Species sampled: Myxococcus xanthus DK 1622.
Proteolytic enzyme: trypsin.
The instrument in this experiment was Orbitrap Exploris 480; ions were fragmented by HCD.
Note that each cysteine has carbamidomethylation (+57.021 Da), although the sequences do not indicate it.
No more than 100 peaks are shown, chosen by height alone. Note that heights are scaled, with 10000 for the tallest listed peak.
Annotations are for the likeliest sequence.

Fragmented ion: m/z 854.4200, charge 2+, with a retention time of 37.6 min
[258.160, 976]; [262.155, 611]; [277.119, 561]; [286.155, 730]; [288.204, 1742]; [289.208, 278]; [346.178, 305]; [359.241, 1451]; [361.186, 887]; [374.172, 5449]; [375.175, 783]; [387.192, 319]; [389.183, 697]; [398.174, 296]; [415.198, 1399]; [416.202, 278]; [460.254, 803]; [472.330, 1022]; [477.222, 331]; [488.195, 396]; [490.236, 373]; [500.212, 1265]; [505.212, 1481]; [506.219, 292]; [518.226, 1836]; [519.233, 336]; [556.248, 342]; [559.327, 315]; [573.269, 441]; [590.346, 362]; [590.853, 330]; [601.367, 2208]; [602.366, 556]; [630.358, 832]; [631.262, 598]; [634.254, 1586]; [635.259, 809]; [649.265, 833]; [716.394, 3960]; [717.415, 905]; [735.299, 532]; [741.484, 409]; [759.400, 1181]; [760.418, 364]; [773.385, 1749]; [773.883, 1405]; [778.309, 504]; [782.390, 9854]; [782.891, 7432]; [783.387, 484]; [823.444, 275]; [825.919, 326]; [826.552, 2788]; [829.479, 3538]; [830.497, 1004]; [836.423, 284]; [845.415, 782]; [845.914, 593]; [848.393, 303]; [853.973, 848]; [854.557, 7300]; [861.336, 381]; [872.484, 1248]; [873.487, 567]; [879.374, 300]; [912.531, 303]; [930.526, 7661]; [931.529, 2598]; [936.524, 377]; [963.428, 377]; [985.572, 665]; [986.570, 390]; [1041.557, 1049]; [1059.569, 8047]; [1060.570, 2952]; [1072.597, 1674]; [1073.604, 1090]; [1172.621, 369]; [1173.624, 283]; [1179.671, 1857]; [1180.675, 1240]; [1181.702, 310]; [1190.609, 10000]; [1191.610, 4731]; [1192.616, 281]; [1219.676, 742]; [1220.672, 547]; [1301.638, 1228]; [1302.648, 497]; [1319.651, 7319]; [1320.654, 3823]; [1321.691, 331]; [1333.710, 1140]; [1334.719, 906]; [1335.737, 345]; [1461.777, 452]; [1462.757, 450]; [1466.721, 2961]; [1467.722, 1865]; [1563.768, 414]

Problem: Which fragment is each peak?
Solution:
  359.241 y3 +IAR
  601.367 y5 +EL
  716.394 y6 +D
  829.479 y7 +L
  930.526 y8 +T
  1059.569 y9 +E
  1190.609 y10 +M
  1319.651 y11 +E
  1466.721 y12 +F
  1563.768 y13 +P
  782.390 y13++
  389.183 b4
  518.226 b5 +E
  649.265 b6 +M
  778.309 b7 +E
  1041.557 y9-H2O
  1301.638 y11-H2O
  773.385 y13-H2O++
  500.212 b5-H2O
  361.186 a4
  845.415 precursor-H2O++
  277.119 internal FE
  374.172 internal PFE
  505.212 internal PFEM
  634.254 internal PFEME
  735.299 internal PFEMET
  375.175 internal PFE iso1
  506.219 internal PFEM iso1
  519.233 b5 iso1
  602.366 y5 iso1
  635.259 internal PFEME iso1
  773.883 y13-H2O++ iso1
  782.891 y13++ iso1
  783.387 y13++ iso2
  845.914 precursor-H2O++ iso1
  931.529 y8 iso1
  1060.570 y9 iso1
  1191.610 y10 iso1
  1192.616 y10 iso2
  1302.648 y11-H2O iso1
  1320.654 y11 iso1
  1467.722 y12 iso1

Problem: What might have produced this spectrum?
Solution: GSPFEMETLDELIAR
Match probability: 99%

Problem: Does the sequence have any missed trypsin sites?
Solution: None present.

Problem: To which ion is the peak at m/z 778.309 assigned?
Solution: Identity of m/z 778.309: b7 - the first 7 residues (GSPFEME), charge 1+.

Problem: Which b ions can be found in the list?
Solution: b4, b5, b6 and b7.